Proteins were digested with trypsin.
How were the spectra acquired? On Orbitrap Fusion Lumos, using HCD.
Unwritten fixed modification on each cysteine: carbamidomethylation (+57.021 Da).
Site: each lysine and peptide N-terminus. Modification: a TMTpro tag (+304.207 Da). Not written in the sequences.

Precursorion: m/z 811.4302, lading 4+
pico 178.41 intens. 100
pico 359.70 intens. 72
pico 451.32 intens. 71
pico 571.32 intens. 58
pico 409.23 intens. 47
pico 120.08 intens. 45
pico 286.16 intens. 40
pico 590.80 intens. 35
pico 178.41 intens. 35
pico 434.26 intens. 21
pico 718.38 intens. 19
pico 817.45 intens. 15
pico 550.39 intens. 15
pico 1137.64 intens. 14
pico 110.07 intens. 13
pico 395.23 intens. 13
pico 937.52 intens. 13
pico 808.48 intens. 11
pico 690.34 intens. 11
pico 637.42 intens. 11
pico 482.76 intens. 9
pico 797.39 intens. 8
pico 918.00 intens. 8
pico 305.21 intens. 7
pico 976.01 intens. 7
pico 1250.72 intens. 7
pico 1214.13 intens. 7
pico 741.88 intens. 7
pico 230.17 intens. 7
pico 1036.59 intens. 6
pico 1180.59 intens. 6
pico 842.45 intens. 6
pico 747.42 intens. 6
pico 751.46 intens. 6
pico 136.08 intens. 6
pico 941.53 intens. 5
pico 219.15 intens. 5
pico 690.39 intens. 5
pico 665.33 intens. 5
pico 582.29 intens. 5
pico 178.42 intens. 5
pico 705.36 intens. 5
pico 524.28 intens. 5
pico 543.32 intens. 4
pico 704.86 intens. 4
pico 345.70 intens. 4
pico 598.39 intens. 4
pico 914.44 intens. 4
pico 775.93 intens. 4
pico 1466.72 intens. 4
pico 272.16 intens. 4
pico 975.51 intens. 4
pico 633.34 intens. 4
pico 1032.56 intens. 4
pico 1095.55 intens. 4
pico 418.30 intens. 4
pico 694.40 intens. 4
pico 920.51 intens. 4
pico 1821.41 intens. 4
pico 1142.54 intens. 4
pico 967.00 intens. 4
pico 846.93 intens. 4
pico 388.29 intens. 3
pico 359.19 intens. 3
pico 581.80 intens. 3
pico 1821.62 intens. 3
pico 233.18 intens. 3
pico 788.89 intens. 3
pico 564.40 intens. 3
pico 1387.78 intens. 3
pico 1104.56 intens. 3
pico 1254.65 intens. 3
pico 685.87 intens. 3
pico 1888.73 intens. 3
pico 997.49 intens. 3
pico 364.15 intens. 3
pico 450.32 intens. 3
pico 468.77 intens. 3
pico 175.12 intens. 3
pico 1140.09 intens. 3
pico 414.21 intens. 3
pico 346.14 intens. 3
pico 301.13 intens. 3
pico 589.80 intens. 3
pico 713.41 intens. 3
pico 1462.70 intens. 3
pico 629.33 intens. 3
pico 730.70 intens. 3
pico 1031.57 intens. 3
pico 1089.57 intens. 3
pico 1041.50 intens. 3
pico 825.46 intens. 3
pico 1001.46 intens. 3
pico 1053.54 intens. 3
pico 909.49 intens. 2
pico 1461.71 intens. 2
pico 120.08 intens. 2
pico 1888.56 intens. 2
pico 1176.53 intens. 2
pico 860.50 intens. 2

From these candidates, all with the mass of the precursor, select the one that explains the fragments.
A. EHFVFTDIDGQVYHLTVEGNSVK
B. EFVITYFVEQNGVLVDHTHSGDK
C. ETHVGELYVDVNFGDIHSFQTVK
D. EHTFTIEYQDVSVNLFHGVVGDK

The peptide is EHFVFTDIDGQVYHLTVEGNSVK (A).

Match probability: 99%
Marked peaks: immonium H at 110.07; immonium F at 120.08; immonium Y at 136.08; b2^2+ at 286.16; internal YH at 301.13; intact tag at 305.21; internal FTD-H2O at 346.14; b3^2+ at 359.70; internal FTD at 364.15; b4^2+ at 409.23; internal YHL at 414.21; b1 at 434.26; y1 at 451.32; b5^2+ at 482.76; b6-H2O^2+ at 524.28; a2 at 543.32; y2 at 550.39; b2 at 571.32; b7-H2O^2+ at 581.80; b7-H2O^2+ isotope at 582.29; b7^2+ at 590.80; y3 at 637.42; a3 at 690.39; y10^2+ at 694.40; b9^2+ at 704.86; b9^2+ isotope at 705.36; b3 at 718.38; y4 at 751.46; y11^2+ at 775.93; b11-NH3^2+ at 788.89; b11^2+ at 797.39; y5 at 808.48; b4 at 817.45; y12^2+ at 825.46; b12^2+ at 846.93; y14-NH3^2+ at 909.49; y14^2+ at 918.00; y6 at 937.52; y15-NH3^2+ at 967.00; y15^2+ at 975.51; y15^2+ isotope at 976.01; y7 at 1036.59; b15^2+ at 1053.54; y17^2+ at 1089.57; b16-NH3^2+ at 1095.55; y8 at 1137.64; y18^2+ at 1140.09; b7 at 1180.59; y9 at 1250.72; y20-NH3^2+ at 1254.65; y10 at 1387.78